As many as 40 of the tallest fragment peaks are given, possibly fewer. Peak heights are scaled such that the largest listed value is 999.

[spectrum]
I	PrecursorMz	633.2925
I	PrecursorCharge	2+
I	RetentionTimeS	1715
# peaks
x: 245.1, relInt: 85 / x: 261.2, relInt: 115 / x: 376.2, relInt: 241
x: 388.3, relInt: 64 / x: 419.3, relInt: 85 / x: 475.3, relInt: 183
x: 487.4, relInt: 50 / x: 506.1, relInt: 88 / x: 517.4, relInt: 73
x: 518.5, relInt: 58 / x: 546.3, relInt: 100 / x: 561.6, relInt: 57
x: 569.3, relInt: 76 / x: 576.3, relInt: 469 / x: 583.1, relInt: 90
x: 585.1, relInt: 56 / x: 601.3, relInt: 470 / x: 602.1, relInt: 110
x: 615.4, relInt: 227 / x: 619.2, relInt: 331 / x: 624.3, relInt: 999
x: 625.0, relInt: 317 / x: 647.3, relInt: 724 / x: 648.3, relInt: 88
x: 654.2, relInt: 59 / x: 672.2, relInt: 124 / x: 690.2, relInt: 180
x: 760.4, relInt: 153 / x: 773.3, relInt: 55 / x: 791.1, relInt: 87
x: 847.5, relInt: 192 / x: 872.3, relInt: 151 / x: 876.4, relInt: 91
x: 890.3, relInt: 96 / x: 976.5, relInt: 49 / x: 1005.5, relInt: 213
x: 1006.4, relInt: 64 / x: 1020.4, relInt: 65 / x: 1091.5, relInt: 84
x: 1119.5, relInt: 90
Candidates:
1. SSDESIATVDGGK | 0.90
Modified residues: none
Error: -6.2 ppm
Backbone bonds with an ion: 10 of 12
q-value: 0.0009
Precursor neutral mass: 1264.570 Da
Residues whose order the peaks leave open: none
Peak identities: 261.2 y3, 376.2 y4, 419.3 b4, 475.3 y5, 506.1 b5, 546.3 y11^2+, 576.3 y6, 601.3 b6-H2O, 619.2 b6, 624.3 prec-H2O^2+, 647.3 y7, 648.3 y7 iso1, 672.2 b7-H2O, 690.2 b7, 760.4 y8, 773.3 b8-H2O, 791.1 b8, 847.5 y9, 872.3 b9-H2O, 890.3 b9, 976.5 y10, 1005.5 b10, 1006.4 b10 iso1, 1091.5 y11, 1119.5 b12

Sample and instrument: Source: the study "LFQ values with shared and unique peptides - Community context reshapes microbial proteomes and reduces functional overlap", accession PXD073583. The sample: medium: YCFA medium. Proteins were digested with trypsin. Fragmentation type: CID. Fragments were measured at unit resolution, so match them within 0.5 m/z.